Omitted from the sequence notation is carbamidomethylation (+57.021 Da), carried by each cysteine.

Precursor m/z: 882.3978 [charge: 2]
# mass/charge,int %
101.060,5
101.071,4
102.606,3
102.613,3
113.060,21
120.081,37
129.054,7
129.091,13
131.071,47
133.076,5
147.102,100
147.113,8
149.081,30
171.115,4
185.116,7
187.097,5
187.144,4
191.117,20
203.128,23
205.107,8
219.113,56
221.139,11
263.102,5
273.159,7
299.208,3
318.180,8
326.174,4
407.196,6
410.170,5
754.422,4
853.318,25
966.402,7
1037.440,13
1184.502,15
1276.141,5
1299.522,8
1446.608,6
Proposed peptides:
#1 FAVFDFAISDEDMEK | 0.99
Calculated monoisotopic mass: 1762.7760 Da
Fragment ions: b2 at 219.11, imm(F) at 120.08, y7 at 853.32, a2 at 191.12, y10 at 1184.50, y9 at 1037.44, y1 at 147.11, y11 at 1299.52, b3 at 318.18, y8 at 966.40, y3 at 407.20, y12 at 1446.61, internal FDF at 410.17

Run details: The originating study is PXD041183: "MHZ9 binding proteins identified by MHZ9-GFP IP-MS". Sample species: Oryza sativa. The proteins were cleaved with trypsin. Data acquired on Q Exactive.